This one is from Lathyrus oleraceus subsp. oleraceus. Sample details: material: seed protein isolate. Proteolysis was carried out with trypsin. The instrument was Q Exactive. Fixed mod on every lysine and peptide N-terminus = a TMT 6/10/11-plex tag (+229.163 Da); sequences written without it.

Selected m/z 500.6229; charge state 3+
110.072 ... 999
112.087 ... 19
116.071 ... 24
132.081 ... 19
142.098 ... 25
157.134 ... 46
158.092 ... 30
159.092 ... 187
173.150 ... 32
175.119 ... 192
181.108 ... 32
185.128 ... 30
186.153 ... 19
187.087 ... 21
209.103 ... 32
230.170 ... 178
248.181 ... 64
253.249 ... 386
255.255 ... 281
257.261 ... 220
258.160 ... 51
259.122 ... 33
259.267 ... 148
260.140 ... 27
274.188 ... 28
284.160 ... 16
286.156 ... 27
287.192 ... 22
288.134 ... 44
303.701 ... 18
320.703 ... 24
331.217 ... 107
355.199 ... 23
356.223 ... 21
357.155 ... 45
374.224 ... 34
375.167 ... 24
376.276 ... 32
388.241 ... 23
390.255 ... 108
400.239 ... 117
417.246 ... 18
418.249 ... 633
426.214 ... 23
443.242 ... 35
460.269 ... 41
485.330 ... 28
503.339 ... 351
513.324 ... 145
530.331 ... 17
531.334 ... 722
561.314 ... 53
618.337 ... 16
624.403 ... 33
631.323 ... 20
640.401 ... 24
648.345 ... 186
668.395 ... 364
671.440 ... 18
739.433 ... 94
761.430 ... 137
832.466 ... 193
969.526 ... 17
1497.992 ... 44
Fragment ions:
immonium H	110.072
immonium R-NH3	112.087
int AI-CO	157.134
y1-NH3	158.092
immonium W	159.092
y1	175.119
int HA-CO	181.108
int AI	185.128
int HA	209.103
intact tag	230.170
int WV-CO	258.160
int TW-CO	260.140
y2	274.188
int WV	286.156
int TW	288.134
b1	331.217
int STW-H2O	357.155
int STW	375.167
a2	390.255
b2-H2O	400.239
b2	418.249
y3-NH3	443.242
y3	460.269
a3	503.339
b3-H2O	513.324
b3	531.334
y4	561.314
y5-NH3	631.323
a4	640.401
y5	648.345
b4	668.395
b5	739.433
y6	761.430
y7	832.466
y8	969.526
Possible identities: {"TSIHAISTWVR": "confident, 99%"}
Modified residues: only the fixed ones | Elemental formula: C65[13C]4H111N18[15N]O18 | Calculated mass: 1498.8459 Da | Precursor mass error: +0.6 ppm | Intensity explained: 76% | Protein: ER lumen protein retaining receptor (KIW84_074072, A0A9D4VRB7) | Protein positions: 6-16 | Species: Pisum sativum | Precursor neutral mass: 1498.847 Da | Order not shown by the fragments: none